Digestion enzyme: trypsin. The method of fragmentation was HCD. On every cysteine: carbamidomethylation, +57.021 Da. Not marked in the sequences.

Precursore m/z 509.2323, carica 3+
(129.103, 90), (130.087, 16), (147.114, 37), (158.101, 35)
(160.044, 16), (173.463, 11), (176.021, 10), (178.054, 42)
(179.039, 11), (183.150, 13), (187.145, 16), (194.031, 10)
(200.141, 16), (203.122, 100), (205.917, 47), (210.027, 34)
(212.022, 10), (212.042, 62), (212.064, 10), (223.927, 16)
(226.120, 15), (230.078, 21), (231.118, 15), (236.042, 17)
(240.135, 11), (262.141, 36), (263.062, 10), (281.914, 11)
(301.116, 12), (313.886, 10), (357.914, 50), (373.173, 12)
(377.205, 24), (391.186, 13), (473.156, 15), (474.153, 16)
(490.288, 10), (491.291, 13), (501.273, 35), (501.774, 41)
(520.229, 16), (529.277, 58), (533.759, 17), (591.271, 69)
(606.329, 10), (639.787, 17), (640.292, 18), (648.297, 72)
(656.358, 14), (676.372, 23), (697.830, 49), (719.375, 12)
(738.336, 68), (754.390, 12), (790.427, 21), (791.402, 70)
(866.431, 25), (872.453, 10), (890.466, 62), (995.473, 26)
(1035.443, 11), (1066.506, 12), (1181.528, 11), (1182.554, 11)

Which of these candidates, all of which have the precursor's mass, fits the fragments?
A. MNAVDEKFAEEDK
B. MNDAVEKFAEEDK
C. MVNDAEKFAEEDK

MVNDAEKFAEEDK, option C. Tally of matched b and y ions: 9 for A, 9 for B and 14 for C.

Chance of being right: 99%
Fragment matches: y1-H2O at 129.103, y1-NH3 at 130.087, y1 at 147.114, a2 at 203.122, b2 at 231.118, y2 at 262.141, internal-NDA at 301.116, y3-H2O at 373.173, y3 at 391.186, y4 at 520.229, y9²⁺ at 533.759, y5 at 591.271, y11-NH3²⁺ at 639.787, y11-NH3²⁺ 13C at 640.292, y11²⁺ at 648.297, y12²⁺ at 697.830, y6 at 738.336, y7 at 866.431, y8 at 995.473, y9 at 1066.506, y10 at 1181.528
Probable second peptide in the scan: KVDWLTEK/2 at m/z 509.78, with y3 at 377.205, y4 at 490.288, b4 at 529.277, y5 at 676.372, y6 at 791.402, b7 at 872.453, y7 at 890.466